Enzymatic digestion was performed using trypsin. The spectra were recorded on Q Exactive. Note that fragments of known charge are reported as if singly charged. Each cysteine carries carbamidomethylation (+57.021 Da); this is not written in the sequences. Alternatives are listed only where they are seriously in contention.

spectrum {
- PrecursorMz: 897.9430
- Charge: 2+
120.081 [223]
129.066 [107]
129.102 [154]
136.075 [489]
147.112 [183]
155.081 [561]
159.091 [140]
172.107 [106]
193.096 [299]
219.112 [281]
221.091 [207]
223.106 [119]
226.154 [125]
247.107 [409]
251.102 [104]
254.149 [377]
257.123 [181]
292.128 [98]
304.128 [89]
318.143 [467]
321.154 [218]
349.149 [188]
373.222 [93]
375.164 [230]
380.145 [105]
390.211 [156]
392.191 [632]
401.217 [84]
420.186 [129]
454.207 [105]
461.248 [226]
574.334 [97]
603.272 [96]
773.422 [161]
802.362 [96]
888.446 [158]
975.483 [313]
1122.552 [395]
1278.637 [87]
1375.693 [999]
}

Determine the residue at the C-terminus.
It is lysine (K).

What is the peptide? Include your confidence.
#1 GYAGAPGVFSDAQIAGWK | 0.99

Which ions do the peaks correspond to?
imm. F = 120.081, int AG = 129.066, y1-H2O = 129.102, imm. Y = 136.075, y1 = 147.112, int PG = 155.081, imm. W = 159.091, a2 = 193.096, b2 = 221.091, int PGV = 254.149, b3 = 292.128, a4 = 321.154, b4 = 349.149, y3 = 390.211, a5 = 392.191, int PGVF = 401.217, b5 = 420.186, y4 = 461.248, y5 = 574.334, int PGVFSD = 603.272, y7 = 773.422, y8 = 888.446, y9 = 975.483, y10 = 1122.552, y12 = 1278.637, y13 = 1375.693

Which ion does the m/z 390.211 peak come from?
Peak at m/z 390.211, assigned y3: the last 3 residues (GWK), charge 1+.

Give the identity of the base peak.
The peak at m/z 1375.693 belongs to y13, i.e. the last 13 residues (PGVFSDAQIAGWK), charge 1+.